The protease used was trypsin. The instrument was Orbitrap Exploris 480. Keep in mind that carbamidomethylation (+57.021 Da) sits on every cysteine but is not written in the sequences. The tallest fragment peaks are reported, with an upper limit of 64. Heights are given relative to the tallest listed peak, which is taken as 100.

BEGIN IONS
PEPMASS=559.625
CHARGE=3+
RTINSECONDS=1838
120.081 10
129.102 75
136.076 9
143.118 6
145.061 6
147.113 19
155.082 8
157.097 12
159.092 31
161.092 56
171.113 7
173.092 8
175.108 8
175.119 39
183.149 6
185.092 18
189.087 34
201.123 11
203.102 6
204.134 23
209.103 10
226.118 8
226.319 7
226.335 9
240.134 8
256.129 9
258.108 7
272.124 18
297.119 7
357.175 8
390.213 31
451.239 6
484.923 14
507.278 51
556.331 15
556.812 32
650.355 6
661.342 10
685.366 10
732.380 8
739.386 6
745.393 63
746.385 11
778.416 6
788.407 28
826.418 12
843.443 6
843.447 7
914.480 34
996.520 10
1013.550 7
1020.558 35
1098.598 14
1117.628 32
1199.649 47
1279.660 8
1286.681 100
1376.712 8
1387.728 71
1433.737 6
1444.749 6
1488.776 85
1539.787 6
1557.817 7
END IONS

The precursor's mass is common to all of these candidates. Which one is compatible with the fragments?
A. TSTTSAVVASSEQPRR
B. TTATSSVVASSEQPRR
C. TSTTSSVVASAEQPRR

C

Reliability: very strong
Assignments: internal-VA-CO (143.118), a2+ (161.092), internal-VA (171.113), internal-TT-CO (175.108), y1+ (175.119), internal-TT-H2O (185.092), b2+ (189.087), internal-TT (203.102), internal-QP (226.118), internal-EQ (258.108), b3-H2O+ (272.124), y9++ (507.278), y4+ (556.331), y10++ (556.812), y6-NH3+ (739.386), y15++ (788.407), y7-NH3+ (826.418), y7+ (843.443), y8+ (914.480), y9-NH3+ (996.520), y9+ (1013.550), y11+ (1199.649), y12+ (1286.681), y13+ (1387.728), y14+ (1488.776)